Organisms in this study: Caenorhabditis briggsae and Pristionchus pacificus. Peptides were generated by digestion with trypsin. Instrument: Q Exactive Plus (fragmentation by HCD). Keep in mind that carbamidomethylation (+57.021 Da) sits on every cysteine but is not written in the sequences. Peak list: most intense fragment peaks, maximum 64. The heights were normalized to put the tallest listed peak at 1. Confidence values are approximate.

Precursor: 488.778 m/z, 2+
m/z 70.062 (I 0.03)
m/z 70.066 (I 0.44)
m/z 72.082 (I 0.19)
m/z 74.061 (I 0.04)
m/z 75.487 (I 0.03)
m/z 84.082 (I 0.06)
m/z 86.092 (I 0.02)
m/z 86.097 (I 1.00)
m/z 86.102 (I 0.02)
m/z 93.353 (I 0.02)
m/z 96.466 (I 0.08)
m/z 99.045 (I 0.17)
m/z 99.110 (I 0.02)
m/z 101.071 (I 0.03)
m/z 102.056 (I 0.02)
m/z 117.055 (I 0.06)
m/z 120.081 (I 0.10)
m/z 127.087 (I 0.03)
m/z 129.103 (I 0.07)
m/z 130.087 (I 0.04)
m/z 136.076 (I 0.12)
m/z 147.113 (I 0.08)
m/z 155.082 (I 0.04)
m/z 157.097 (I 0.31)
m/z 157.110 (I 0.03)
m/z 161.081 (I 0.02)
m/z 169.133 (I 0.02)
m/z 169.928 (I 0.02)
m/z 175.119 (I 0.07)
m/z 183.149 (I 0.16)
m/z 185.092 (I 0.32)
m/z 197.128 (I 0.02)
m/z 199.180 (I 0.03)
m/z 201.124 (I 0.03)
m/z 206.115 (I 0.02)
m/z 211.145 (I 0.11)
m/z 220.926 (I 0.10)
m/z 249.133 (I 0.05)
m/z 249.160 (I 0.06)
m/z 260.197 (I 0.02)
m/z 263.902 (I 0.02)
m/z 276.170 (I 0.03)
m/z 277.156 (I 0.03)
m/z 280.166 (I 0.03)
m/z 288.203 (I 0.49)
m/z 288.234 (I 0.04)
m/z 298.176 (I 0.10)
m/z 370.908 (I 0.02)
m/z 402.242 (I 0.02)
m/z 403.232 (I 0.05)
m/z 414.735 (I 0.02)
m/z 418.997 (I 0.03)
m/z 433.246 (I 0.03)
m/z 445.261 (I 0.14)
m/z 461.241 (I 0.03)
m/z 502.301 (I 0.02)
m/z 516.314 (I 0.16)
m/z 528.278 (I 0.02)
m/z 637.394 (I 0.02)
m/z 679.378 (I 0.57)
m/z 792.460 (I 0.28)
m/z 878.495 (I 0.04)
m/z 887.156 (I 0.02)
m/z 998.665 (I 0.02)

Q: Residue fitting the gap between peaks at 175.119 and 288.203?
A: Spacing 113.084 -> leucine or isoleucine (L/I), residue mass 113.084.

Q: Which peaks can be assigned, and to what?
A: 175.119 y1, 288.203 y2, 403.232 y3, 516.314 y4, 679.378 y5, 792.460 y6, 445.261 y7++, 185.092 b2, 298.176 b3, 461.241 b4, 157.110 y1-H2O, 280.166 b3-H2O, 157.097 a2, 433.246 a4, 183.149 int. PI-CO, 211.145 int. PI, 249.160 int. IY-CO, 277.156 int. IY, 70.066 Imm-P, 86.097 Imm-L/I, 136.076 Imm-Y

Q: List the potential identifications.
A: SPIYIDLR - near certain